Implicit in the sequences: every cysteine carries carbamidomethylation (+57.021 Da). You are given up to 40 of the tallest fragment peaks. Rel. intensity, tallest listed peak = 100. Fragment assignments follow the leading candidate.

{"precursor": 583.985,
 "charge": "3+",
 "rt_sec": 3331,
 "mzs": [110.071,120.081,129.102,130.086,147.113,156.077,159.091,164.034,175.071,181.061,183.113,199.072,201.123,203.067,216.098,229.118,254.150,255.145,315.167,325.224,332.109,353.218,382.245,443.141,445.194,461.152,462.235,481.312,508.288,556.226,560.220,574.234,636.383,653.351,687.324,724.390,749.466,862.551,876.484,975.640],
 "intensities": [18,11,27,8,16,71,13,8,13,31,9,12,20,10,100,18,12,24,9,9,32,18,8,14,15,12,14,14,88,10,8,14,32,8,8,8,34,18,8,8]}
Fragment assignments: 156.077 -> y1 +H, 255.145 -> y2 +V, 508.288 -> y5 +PGV, 636.383 -> y6 +K, 749.466 -> y7 +L, 862.551 -> y8 +I, 975.640 -> y9 +L, 216.098 -> b2 +SQ, 315.167 -> b3 +V, 199.072 -> b2-NH3, 201.123 -> internal-VE-CO, 229.118 -> internal-VE, 254.150 -> internal-PGV, 332.109 -> internal-TDD, 353.218 -> internal-PGVV, 382.245 -> internal-KPGV, 445.194 -> internal-VETD, 461.152 -> internal-ETDD, 110.071 -> imm. H
Proposed peptide: SQVETDDLILKPGVVH
Assignment confidence: 0.99
Matched intensity: 68% | Protein match: Aquaporin-4 (AQP4, P55087) | Position in protein: 285-300 | Protein's organism: Homo sapiens

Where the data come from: Sample from Homo sapiens. The sample: clinical group: histologically normal; time: adult; material: frontal cortex; extract: basic reversed-phase peptide fractionation; method: basic reversed-phase fractionation, LTQ Orbitrap Elite; fraction: 04. Fragmentation = HCD.